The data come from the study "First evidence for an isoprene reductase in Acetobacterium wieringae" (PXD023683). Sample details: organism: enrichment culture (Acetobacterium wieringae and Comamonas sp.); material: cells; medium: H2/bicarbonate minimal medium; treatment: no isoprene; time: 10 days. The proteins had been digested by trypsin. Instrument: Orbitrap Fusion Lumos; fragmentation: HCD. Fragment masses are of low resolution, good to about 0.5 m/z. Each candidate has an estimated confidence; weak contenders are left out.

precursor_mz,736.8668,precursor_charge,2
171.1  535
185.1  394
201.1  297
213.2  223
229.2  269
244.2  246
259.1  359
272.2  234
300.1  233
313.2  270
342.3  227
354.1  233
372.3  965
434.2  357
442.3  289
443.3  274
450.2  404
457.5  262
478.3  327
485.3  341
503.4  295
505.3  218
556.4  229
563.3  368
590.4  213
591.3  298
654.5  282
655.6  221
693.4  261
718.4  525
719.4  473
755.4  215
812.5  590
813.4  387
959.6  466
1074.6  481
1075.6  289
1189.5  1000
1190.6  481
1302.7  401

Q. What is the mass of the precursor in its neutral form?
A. By the relation M = (m/z − 1.00728) × 2, M is 1471.719 Da.

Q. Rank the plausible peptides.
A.
* VAIDDFGTGYSSLK, 99%

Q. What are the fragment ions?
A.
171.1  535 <b2+>
185.1  394 <?>
201.1  297 <?>
213.2  223 <?>
229.2  269 <?>
244.2  246 <?>
259.1  359 <?>
272.2  234 <?>
300.1  233 <?>
313.2  270 <?>
342.3  227 <?>
354.1  233 <?>
372.3  965 <?>
434.2  357 <y4+>
442.3  289 <?>
443.3  274 <?>
450.2  404 <?>
457.5  262 <?>
478.3  327 <?>
485.3  341 <?>
503.4  295 <?>
505.3  218 <?>
556.4  229 <?>
563.3  368 <?>
590.4  213 <?>
591.3  298 <?>
654.5  282 <y6+>
655.6  221 <?>
693.4  261 <?>
718.4  525 <b7+>
719.4  473 <?>
755.4  215 <y7+>
812.5  590 <y8+>
813.4  387 <y8+ 13C>
959.6  466 <y9+>
1074.6  481 <y10+>
1075.6  289 <y10+ 13C>
1189.5  1000 <y11+>
1190.6  481 <y11+ 13C>
1302.7  401 <y12+>

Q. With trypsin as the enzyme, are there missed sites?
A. None.